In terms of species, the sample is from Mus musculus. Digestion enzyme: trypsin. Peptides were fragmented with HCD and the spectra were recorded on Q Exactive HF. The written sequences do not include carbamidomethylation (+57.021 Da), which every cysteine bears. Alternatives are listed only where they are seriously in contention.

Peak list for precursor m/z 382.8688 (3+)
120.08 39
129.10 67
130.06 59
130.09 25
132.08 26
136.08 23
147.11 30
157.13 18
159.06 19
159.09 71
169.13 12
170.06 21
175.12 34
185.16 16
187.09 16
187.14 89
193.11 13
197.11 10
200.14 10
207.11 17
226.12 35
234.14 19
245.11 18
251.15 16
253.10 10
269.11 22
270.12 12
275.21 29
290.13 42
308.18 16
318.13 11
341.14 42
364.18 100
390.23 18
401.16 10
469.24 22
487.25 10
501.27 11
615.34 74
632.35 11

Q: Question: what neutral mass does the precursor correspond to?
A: That works out to 1145.585 Da: (m/z − 1.00728) × 3.

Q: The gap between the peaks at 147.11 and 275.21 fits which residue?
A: That is a gap of 128.10, so it matches lysine (K) (residue mass 128.09).

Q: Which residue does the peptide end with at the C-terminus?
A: Lysine (K)

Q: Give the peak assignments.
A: 147.11: y1 | 275.21: y2 | 390.23: y3 | 615.34: y5 | 308.18: y5 2+ | 318.13: b2 | 129.10: y1-H2O | 130.09: y1-NH3 | 501.27: y4-NH3 | 401.16: b3-H2O | 290.13: a2 | 341.14: internal PQD | 469.24: internal PQDK | 159.09: immonium W

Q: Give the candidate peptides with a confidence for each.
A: MWTLPQDKK (0.99)